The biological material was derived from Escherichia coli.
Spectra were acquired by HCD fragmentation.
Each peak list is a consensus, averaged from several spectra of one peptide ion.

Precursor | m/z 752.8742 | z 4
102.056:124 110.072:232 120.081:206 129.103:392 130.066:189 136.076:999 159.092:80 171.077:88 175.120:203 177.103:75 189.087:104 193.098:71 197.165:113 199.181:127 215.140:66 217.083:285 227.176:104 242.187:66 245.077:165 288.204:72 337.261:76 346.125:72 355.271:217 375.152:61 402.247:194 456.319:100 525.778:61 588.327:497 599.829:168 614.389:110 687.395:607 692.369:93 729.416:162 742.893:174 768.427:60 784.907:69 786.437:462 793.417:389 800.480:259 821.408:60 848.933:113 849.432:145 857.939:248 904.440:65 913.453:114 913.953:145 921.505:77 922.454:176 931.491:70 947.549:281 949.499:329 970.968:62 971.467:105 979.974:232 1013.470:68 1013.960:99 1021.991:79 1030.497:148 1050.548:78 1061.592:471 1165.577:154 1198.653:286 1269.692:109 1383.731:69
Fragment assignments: 102.056 -> immonium E | 110.072 -> immonium H | 120.081 -> immonium F | 136.076 -> immonium Y | 159.092 -> immonium W | 171.077 -> internal TS-H2O | 175.120 -> y1 | 189.087 -> internal TS | 199.181 -> internal LI-CO | 215.140 -> internal IT | 217.083 -> internal TD | 227.176 -> internal LI | 242.187 -> b2 | 245.077 -> internal DE | 288.204 -> y2 | 337.261 -> b3-H2O | 346.125 -> internal TDE | 355.271 -> b3 | 375.152 -> internal TSAD | 402.247 -> y3 | 456.319 -> b4 | 525.778 -> b10^2 | 588.327 -> y4 | 599.829 -> y9^2 | 614.389 -> b6 | 687.395 -> y5 | 692.369 -> y11^2 | 729.416 -> b7 | 742.893 -> y12^2 | 768.427 -> b8-H2O | 784.907 -> y13-NH3^2 | 786.437 -> b8 | 793.417 -> y13^2 | 800.480 -> y6 | 848.933 -> y14-H2O^2 | 849.432 -> y14-NH3^2 | 857.939 -> y14^2 | 913.453 -> y15-H2O^2 | 913.953 -> y15-NH3^2 | 921.505 -> a9 | 922.454 -> y15^2 | 931.491 -> b9-H2O | 947.549 -> y7 | 949.499 -> b9 | 970.968 -> y16-H2O^2 | 971.467 -> y16-NH3^2 | 979.974 -> y16^2 | 1021.991 -> y17-NH3^2 | 1030.497 -> y17^2 | 1050.548 -> b10 | 1061.592 -> y8 | 1165.577 -> b11 | 1198.653 -> y9 | 1269.692 -> y10 | 1383.731 -> y11
Rank 1: KLITSADGYTDEETTNAHNFIVWNIR (very strong, 99%)
Formula: C133H202N36O44; Calculated monoisotopic mass: 3007.4676 Da; Explained intensity: 90%; Residues the ladder does not order: K1-L2, S5-A6